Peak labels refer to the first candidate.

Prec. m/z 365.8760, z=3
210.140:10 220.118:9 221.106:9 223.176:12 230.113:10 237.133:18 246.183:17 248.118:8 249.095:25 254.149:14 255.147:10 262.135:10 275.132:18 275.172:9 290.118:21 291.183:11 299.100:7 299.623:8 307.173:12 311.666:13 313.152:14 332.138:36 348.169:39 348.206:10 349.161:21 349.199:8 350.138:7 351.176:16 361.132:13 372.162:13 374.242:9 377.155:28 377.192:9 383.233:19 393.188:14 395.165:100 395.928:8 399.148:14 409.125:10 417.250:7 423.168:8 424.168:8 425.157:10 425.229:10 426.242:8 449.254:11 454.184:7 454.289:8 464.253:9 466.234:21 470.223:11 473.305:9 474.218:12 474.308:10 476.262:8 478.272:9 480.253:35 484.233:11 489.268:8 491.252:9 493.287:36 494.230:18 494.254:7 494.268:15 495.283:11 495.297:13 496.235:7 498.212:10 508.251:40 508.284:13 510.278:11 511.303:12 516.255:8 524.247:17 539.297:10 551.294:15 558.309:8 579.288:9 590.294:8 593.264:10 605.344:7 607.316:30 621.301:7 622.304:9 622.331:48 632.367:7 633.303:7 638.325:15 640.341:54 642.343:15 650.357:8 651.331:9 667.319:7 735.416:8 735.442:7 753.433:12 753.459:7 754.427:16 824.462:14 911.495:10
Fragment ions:
246.183  y2+
254.149  b3-H2O+
311.666  y5-H2O++
383.233  y3+
493.287  y4-H2O+
494.268  y4-NH3+
511.303  y4+
622.331  y5-H2O+
640.341  y5+
735.416  y6-H2O+
753.433  y6+
824.462  y7+
911.495  y8+
Ranking:
1) LASALEQHVK [very strong, 99%]
Mods: none | Monoisotopic mass: 1094.6084 Da | Error: -2.0 ppm | Matched intensity: 19% | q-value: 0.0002 | Order not fixed by the main ion series: L1-A2, V9-K10

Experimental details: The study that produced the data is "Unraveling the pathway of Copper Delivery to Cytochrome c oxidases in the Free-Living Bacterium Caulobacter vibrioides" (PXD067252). Source organism: Caulobacter vibrioides NA1000. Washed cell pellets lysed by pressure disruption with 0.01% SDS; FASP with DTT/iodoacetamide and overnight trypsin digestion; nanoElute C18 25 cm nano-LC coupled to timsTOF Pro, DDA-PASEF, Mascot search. The digestion used trypsin. Acquisition was done on timsTOF Pro.